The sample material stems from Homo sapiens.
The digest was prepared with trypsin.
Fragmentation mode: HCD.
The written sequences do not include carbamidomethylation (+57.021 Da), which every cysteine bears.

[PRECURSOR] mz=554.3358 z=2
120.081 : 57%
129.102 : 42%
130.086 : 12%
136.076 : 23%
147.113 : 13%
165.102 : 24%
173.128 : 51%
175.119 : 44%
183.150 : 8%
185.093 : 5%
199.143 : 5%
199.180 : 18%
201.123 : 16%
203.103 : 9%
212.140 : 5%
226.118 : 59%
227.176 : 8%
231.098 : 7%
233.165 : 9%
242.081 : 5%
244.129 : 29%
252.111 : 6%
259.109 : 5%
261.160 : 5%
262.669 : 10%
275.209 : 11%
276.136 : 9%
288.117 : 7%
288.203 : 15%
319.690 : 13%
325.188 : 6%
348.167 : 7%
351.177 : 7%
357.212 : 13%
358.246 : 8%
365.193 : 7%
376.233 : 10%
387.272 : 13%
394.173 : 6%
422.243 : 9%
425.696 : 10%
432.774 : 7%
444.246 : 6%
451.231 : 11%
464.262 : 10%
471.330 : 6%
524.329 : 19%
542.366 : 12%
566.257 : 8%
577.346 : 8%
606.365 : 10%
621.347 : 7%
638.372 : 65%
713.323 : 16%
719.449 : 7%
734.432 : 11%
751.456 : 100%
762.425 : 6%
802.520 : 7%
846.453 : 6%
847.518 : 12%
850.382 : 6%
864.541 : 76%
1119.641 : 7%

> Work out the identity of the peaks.
mz,ion
175.119,y1
288.203,y2
387.272,y3
524.329,y4
262.669,y4 2+
638.372,y5
319.690,y5 2+
751.456,y6
376.233,y6 2+
864.541,y7
432.774,y7 2+
244.129,b2
357.212,b3
621.347,y5-NH3
734.432,y6-NH3
847.518,y7-NH3
226.118,b2-H2O
199.180,int. II-CO
227.176,int. II
252.111,int. NH
351.177,int. NHV
365.193,int. LNH
464.262,int. LNHV

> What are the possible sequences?
(carb)-SIILNHVIR
Match confidence: 99%
Alternatives: none close

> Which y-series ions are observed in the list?
y1, y2, y3, y4, y5, y6 and y7.